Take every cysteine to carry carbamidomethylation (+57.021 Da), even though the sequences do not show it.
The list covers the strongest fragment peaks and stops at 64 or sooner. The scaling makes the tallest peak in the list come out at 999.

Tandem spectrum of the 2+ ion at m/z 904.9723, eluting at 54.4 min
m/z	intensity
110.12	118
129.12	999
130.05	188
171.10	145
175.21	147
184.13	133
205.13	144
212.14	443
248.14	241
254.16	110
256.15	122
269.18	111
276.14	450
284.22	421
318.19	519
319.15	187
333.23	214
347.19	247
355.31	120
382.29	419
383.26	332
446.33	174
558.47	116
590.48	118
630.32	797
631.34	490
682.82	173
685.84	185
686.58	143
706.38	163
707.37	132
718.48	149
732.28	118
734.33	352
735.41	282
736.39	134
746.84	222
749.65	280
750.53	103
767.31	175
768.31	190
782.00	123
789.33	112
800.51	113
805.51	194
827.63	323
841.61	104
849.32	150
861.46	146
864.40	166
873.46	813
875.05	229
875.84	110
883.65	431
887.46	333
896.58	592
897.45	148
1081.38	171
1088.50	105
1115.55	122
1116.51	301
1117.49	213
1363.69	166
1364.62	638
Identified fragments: 129.12 -> y1-H2O | 630.32 -> y5 | 318.19 -> b3 | 347.19 -> y3 | 248.14 -> y2 | 746.84 -> y13(2+) | 767.31 -> y6 | 446.33 -> b4 | 682.82 -> y12(2+) | 1363.69 -> y12 | 171.10 -> b2 | 590.48 -> b11(2+) | 110.12 -> immonium H | 800.51 -> b8
Possible peptides:
1. LGM(ox)KPGEAIEHPWVTK (99%)
Modifications: oxidation on M3
Elemental formula: C82H129N21O23S
Theoretical neutral mass: 1807.9291 Da
Matched intensity: 26%
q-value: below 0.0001
Measured neutral mass: 1807.930 Da
Residues whose order the peaks leave open: L1-G2, P5-A8, I9-E10, P12-W13, T15-K16

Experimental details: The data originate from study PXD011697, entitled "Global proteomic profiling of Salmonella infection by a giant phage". In terms of species, the sample is from Salmonella phage SPN3US. Digested with trypsin. Source instrument: Orbitrap Fusion Lumos. Fragments were measured at unit resolution, so match them within 0.5 m/z.